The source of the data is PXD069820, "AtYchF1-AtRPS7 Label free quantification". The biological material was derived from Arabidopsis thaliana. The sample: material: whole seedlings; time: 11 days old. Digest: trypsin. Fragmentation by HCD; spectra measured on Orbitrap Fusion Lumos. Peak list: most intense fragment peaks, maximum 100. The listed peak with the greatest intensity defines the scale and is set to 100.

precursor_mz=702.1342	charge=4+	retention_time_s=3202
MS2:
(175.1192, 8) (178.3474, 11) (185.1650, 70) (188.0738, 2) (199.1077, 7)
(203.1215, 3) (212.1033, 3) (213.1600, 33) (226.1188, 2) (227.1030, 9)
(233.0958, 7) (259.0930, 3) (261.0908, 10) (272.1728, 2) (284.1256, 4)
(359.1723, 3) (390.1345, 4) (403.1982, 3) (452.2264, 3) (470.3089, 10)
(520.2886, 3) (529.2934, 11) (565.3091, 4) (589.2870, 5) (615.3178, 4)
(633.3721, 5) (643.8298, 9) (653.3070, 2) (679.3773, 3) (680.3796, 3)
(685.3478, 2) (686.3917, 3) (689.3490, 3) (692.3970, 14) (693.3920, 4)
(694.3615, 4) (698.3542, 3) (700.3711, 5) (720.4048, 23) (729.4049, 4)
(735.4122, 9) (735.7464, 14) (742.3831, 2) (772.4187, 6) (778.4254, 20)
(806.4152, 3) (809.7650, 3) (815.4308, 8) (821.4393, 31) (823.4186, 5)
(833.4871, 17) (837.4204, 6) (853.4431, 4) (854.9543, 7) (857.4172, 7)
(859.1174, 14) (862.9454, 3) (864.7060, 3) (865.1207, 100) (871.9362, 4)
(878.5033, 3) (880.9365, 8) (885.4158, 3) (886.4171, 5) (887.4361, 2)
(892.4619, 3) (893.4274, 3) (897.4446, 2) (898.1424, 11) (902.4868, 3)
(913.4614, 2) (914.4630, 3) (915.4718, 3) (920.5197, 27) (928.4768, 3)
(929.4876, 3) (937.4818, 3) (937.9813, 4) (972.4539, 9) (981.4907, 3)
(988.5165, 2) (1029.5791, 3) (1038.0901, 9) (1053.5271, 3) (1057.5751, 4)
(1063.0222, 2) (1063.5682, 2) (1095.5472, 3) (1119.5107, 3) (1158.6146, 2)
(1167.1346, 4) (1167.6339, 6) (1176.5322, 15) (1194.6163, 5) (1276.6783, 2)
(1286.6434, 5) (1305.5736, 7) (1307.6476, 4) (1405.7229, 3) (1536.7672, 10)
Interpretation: LVMEEEPLRPLVIGGDHSISYPVVR
Estimated confidence: 60%
Alternatives: LVMEEEPLRPLVLGGDHSISYPVVR 30%
The sequence fits with Ile and with Leu.
Fragment assignments, taking the likeliest candidate: 175.1192 = y1 | 185.1650 = a2 | 199.1077 = int EP-28 | 213.1600 = b2 | 227.1030 = int EP | 233.0958 = int ME-28 | 259.0930 = int EE | 261.0908 = int ME | 390.1345 = int MEE | 470.3089 = y4 | 520.2886 = y9-18(2+) | 529.2934 = y9(2+) | 615.3178 = y11(2+) | 633.3721 = y5 | 643.8298 = y12(2+) | 692.3970 = y19(3+) | 700.3711 = y13(2+) | 720.4048 = y6 | 735.4122 = y20(3+) | 735.7464 = y20(3+) iso1 | 778.4254 = y21(3+) | 821.4393 = y22(3+) | 833.4871 = y7 | 865.1207 = y23(3+) | 898.1424 = y24(3+) | 920.5197 = y8 | 1029.5791 = y19-17(2+) | 1038.0901 = y19(2+) | 1057.5751 = y9 | 1158.6146 = y21-17(2+) | 1167.1346 = y21(2+) | 1167.6339 = y21(2+) iso1 | 1194.6163 = b10 | 1286.6434 = y12